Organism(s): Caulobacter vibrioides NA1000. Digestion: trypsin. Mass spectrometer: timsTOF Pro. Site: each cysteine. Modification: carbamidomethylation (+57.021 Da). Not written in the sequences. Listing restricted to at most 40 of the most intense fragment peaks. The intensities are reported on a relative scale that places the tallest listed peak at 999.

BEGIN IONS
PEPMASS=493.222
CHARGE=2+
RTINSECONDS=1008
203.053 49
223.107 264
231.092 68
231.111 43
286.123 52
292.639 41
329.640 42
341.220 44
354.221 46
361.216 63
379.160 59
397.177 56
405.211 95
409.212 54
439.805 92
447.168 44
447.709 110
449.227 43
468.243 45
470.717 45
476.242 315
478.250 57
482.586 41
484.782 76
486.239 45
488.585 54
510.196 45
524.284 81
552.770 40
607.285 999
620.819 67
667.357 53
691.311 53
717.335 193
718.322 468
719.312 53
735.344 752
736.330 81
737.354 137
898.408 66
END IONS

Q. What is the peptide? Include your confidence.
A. SYQMATER, near certain, 99%

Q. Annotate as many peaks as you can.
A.
a2: 223.107
b3: 379.160
y3: 405.211
y4: 476.242
b4: 510.196
y5: 607.285
y6-H2O: 717.335
y6-NH3: 718.322
y6: 735.344
y7: 898.408

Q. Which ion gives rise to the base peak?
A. Ion y5 is the peak at m/z 607.285: the last 5 residues (MATER), charge 1+.

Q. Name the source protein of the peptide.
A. Glycosyltransferase (CCNA_00466, A0A0H3C5G9), residues 383 to 390.

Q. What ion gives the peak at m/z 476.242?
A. m/z 476.242 is labelled y4, which refers to the last 4 residues (ATER), charge 1+.